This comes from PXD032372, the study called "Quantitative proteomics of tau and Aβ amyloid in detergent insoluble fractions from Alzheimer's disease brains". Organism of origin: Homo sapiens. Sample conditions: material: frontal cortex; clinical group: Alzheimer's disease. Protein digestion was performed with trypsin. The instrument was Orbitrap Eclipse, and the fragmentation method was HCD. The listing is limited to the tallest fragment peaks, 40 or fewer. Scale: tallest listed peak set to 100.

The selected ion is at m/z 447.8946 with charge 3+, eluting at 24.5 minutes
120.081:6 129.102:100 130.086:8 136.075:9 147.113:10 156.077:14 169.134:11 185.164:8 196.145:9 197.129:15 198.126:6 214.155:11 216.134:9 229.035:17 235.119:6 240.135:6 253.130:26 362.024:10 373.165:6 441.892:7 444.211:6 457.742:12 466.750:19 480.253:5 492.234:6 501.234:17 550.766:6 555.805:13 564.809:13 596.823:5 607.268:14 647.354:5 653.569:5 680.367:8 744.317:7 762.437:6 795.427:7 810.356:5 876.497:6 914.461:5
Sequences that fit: {"QIVSAVHYC(cam)HK": "99%"}
Precursor mass error: -3.0 ppm | Share of listed intensity explained: 42% | Bonds covered: 5 of 10 | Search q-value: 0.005 | Protein: NUAK family SNF1-like kinase 1 (NUAK1, O60285) | Taxon: Homo sapiens
Annotated peaks: {"y1-H2O": 129.102, "y1-NH3": 130.086, "imm Y": 136.075, "y1": 147.113, "a2": 214.155, "precursor-H2O³⁺": 441.892, "y8-H2O²⁺": 492.234, "y8²⁺": 501.234, "y9²⁺": 550.766, "y4": 607.268, "y5": 744.317}